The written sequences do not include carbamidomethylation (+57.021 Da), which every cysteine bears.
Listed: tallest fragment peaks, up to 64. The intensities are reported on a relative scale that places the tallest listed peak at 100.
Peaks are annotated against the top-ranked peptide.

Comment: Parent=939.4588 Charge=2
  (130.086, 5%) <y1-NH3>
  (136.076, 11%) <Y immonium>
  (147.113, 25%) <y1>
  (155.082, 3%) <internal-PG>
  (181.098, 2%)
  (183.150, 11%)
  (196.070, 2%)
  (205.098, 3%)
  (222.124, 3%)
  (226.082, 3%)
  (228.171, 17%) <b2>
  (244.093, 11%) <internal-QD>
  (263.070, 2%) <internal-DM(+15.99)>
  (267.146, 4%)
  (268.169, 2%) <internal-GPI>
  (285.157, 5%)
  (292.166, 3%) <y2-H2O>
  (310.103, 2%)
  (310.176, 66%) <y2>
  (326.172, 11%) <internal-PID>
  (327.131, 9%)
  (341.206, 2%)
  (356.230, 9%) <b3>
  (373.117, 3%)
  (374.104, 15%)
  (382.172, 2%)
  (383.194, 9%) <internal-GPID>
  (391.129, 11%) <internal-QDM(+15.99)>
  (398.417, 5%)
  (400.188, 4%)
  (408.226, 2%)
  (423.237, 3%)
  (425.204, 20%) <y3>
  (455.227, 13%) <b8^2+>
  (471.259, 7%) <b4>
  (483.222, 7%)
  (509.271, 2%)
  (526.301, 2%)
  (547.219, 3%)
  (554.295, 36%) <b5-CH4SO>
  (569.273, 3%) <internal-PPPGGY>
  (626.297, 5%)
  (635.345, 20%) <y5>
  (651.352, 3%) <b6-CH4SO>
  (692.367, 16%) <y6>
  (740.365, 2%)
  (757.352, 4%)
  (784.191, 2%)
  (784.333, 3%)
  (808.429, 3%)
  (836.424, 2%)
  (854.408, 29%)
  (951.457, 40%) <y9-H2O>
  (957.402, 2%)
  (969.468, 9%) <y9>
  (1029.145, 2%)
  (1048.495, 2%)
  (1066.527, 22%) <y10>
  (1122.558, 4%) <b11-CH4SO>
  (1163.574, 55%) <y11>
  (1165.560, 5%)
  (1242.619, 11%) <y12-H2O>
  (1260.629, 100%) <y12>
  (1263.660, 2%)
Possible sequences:
* VKQDM(+15.99)PPPGGYGPIDYK | 0.99
PTMs: oxidation on M5
Molecular formula: C85H128N20O26S
Monoisotopic mass: 1876.9029 Da
Error: +0.1 ppm
Intensity explained: 77%
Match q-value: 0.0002
Source protein: NADH dehydrogenase [ubiquinone] 1 alpha subcomplex subunit 13 (Ndufa13, Q9ERS2)
Protein positions: 6-22
Stretches of unproven order: V1-K2, G9-Y11, P13-I14

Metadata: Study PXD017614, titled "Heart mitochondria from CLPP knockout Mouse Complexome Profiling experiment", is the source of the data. Sample origin: Mus musculus. Digestion enzyme: trypsin. Acquired on Q Exactive. Charge deconvolution was applied to those fragments whose charge was readable.